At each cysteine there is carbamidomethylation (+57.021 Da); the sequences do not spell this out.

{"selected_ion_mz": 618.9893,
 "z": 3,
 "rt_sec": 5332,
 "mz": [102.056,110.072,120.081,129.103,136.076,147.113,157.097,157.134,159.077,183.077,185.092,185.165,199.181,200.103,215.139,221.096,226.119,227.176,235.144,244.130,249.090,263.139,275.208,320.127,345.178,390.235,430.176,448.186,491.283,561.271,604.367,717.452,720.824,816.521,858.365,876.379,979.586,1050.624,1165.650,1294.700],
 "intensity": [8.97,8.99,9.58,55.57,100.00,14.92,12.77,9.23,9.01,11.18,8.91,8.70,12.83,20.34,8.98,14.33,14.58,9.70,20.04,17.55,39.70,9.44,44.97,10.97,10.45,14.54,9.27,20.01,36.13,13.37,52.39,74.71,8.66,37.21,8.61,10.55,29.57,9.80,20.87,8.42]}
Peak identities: 147.113 (y1+ +K); 275.208 (y2+ +K); 390.235 (y3+ +D); 491.283 (y4+ +T); 604.367 (y5+ +L); 717.452 (y6+ +L); 816.521 (y7+ +V); 979.586 (y8+ +Y); 1050.624 (y9+ +A); 1165.650 (y10+ +N[Deamidated]); 1294.700 (y11+ +E); 249.090 (b2+ +M[Oxidation]T); 320.127 (b3+ +A); 448.186 (b4+ +Q); 561.271 (b5+ +L); 876.379 (b8+ +EN[Deamidated]A); 129.103 (y1-H2O+); 185.092 (b2-CH4SO+); 430.176 (b4-H2O+); 858.365 (b8-H2O+); 221.096 (a2+); 199.181 (internal-LL-CO); 200.103 (internal-AQ); 215.139 (internal-LT); 227.176 (internal-LL); 235.144 (internal-YV-CO); 244.130 (internal-DK); 263.139 (internal-YV); 345.178 (internal-TDK); 102.056 (imm(E)); 136.076 (imm(Y))
Peptide call: M[Oxidation]TAQLEN[Deamidated]AYVLLTDKK
Confidence in the match: 0.99
Modified residues: oxidation on M1 and deamidation on N7 | Elemental formula: C81H135N19O28S | Theoretical neutral mass: 1853.9445 Da | Mass error: +0.9 ppm | Share of listed intensity explained: 89% | Bond coverage: 14 of 15 | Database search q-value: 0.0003 | Protein match: Chaperonin GroEL (groEL, A0AAI8QI73) | Protein positions: 210-225

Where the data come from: organism=Helicobacter cinaedi CCUG 18818 = ATCC BAA-847. Experimental condition: strain: ATCC BAA-847. The digest was prepared with trypsin. Run on Q Exactive HF.